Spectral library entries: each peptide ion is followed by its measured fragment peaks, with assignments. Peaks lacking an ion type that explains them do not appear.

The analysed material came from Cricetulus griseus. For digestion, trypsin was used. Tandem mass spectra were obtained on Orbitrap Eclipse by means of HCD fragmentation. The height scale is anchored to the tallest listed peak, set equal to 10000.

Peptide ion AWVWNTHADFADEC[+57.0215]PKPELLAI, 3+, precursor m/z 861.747
[185.128,1257] (y(2)-H2O)
[203.138,10000] (y(2))
[230.128,2147] (a(2))
[258.123,8529] (b(2))
[340.186,3903] (internal PEL)
[357.193,2437] (b(3))
[453.269,1774] (internal PELL)
[524.308,973] (internal PELLA)
[565.334,4210] (internal PKPEL)
[895.434,1001] (b(7))
[949.433,923] (b(8)-NH3)
[966.467,1011] (b(8))
[1077.961,2756] (b(18)++)
[1081.477,1727] (b(9))
[1134.506,3506] (b(19)++)
[1191.058,1932] (b(20)++)
[1228.558,1281] (b(10))
[1229.569,1349] (b(10) M+1)
[1299.605,1466] (b(11))
[1414.630,1658] (b(12))
[1415.628,2318] (b(12) M+1)
[1543.649,2919] (b(13))
[1703.714,5345] (b(14))
Confidence: near certain

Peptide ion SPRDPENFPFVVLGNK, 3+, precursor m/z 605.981
[318.179,1460] (y(3))
[341.660,851] (b(6)++)
[344.197,1472] (internal PFV)
[390.171,1102] (b(7)-NH3++)
[398.684,1617] (b(7)++)
[431.263,2349] (y(4))
[437.263,4618] (y(8)++)
[456.219,1167] (b(4))
[463.704,1341] (b(8)-NH3++)
[472.219,1186] (b(8)++)
[530.328,2523] (y(5))
[629.395,3548] (y(6))
[682.311,2275] (b(6))
[776.461,3051] (y(7))
[796.357,7850] (b(7))
[873.520,10000] (y(8))
[915.435,3294] (a(8))
[926.389,857] (b(8)-NH3)
[943.426,4790] (b(8))
Confidence: near certain

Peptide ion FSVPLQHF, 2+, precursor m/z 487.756
[110.071,912] (Imm-H)
[120.080,7124] (Imm-F)
[207.113,2695] (a(2))
[211.142,354] (internal PL)
[217.097,3293] (b(2)-H2O)
[235.107,3633] (b(2))
[285.133,393] (y(2)-H2O)
[303.145,4751] (y(2))
[316.166,1349] (b(3)-H2O)
[321.174,2974] (y(5)++)
[339.203,1436] (internal PLQ)
[370.710,424] (y(6)++)
[413.193,980] (y(3)-H2O)
[414.178,1068] (y(3)-NH3)
[431.203,508] (y(3))
[476.263,1863] (internal PLQH)
[544.284,897] (y(4))
[641.339,10000] (y(5))
[740.412,1047] (y(6))
[827.445,612] (y(7))
Confidence: near certain

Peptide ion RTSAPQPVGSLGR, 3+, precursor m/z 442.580
[257.144,1459] (b(5)++)
[321.175,950] (b(6)++)
[343.204,1753] (y(7)++)
[388.230,1423] (a(4))
[416.225,9378] (b(4))
[489.278,6540] (y(5))
[547.805,1684] (b(11)++)
[588.352,2154] (y(6))
[613.347,1377] (a(6))
[641.334,5560] (b(6))
[685.398,10000] (y(7))
Confidence: near certain

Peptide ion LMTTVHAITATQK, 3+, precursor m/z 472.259
[147.113,3762] (y(1))
[185.092,1382] (internal TT-H2O)
[203.103,831] (internal TT)
[217.137,10000] (a(2))
[237.134,678] (internal VH)
[245.132,1570] (b(2))
[258.145,1325] (y(2)-NH3)
[275.172,994] (y(2))
[376.219,1124] (y(3))
[426.737,696] (y(8)-NH3++)
[435.245,4681] (y(8)++)
[439.229,1691] (internal TTVH)
[484.780,1512] (y(9)++)
[548.299,2533] (y(5))
[577.318,878] (y(11)-NH3++)
[585.826,8629] (y(11)++)
[642.339,1268] (y(12)-H2O++)
[642.846,1554] (y(12)-H2O++ M+1)
[651.343,2854] (y(12)++)
[651.848,3100] (y(12)++ M+1)
[661.388,2225] (y(6))
[869.484,4081] (y(8))
[968.551,1121] (y(9))
Confidence: near certain